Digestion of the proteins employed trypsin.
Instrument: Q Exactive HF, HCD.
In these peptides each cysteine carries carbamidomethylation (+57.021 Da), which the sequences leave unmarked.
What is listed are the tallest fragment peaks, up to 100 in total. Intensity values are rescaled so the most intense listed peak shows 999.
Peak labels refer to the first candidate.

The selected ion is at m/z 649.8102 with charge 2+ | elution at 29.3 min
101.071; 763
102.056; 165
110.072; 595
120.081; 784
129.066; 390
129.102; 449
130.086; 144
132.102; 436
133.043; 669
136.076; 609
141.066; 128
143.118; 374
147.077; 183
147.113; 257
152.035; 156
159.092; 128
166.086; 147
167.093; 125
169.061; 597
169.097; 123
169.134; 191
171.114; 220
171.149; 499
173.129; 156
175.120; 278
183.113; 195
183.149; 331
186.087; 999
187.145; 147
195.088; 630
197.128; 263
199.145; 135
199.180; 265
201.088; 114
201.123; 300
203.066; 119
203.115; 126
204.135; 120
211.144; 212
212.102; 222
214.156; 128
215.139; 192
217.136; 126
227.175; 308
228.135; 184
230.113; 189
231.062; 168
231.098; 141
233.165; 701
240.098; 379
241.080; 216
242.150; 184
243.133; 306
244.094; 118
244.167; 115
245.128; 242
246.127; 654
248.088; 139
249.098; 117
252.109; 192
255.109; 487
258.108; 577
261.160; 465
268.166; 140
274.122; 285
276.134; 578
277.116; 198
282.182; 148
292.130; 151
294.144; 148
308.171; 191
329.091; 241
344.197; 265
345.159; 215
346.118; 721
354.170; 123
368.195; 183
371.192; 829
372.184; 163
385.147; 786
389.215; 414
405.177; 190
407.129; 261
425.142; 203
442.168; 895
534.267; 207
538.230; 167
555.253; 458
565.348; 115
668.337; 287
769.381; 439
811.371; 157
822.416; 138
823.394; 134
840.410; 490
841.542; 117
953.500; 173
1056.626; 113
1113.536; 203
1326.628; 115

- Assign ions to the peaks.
  186.087 -> b2, 442.168 -> y4, 385.147 -> y3, 101.071 -> immonium Q, 346.118 -> b3, 133.043 -> immonium C(cam), 169.061 -> b2-NH3, 110.072 -> immonium H, 555.253 -> y5, 769.381 -> y7, 668.337 -> y6, 329.091 -> b3-NH3, 345.159 -> internal-CLA, 1113.536 -> y10, 425.142 -> y4-NH3, 308.171 -> internal-LGH, 953.500 -> y9, 231.062 -> y2-NH3, 538.230 -> y5-NH3, 248.088 -> y2, 822.416 -> y8-H2O, 823.394 -> y8-NH3

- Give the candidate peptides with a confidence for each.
  GQCLATLLGHND
Chance of being right: 0.99

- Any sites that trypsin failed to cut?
  Zero.

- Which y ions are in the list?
  y2, y3, y4, y5, y6, y7, y9 and y10.